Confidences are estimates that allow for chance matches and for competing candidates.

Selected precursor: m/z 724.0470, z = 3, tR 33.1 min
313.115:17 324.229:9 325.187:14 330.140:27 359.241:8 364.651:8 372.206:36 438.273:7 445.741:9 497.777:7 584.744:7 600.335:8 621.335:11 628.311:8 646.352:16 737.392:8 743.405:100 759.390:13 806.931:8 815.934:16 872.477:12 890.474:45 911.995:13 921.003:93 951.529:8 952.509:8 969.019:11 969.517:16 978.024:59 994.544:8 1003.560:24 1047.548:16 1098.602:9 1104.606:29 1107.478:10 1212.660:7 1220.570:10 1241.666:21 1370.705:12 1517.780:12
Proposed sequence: SQNPLLFEHTLFPSAEALR
Confidence: near certain, 99%
Formula: C99H152N26O29
Calculated monoisotopic mass: 2169.1219 Da
Precursor mass error: -1.2 ppm
Intensity explained: 84%
Bond coverage: 13 of 18
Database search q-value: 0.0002
Measured neutral mass: 2169.119 Da
Order taken from the database: S1-Q2, S14-E16, A17-R19
Peak annotations:
* 359.241 = y3
* 646.352 = y6
* 743.405 = y7
* 372.206 = y7²⁺
* 890.474 = y8
* 445.741 = y8²⁺
* 1003.560 = y9
* 1104.606 = y10
* 1241.666 = y11
* 621.335 = y11²⁺
* 1370.705 = y12
* 1517.780 = y13
* 759.390 = y13²⁺
* 815.934 = y14²⁺
* 872.477 = y15²⁺
* 921.003 = y16²⁺
* 978.024 = y17²⁺
* 330.140 = b3
* 806.931 = y14-H2O²⁺
* 911.995 = y16-H2O²⁺
* 969.019 = y17-H2O²⁺
* 969.517 = y17-NH3²⁺
* 313.115 = b3-NH3
* 324.229 = internal PLL
* 325.187 = internal NPL
* 438.273 = internal NPLL

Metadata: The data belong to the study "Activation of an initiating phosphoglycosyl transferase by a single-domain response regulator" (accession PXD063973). The sample derives from Myxococcus xanthus DK 1622. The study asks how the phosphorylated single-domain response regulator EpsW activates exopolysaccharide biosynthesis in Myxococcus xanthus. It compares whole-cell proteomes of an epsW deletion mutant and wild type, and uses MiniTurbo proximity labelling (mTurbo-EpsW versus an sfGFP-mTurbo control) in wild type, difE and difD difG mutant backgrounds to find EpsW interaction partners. Experimental condition: strain: DK1622 background; material: cells. The proteins were cleaved with trypsin. Fragmentation: HCD; instrument: Orbitrap Exploris 480.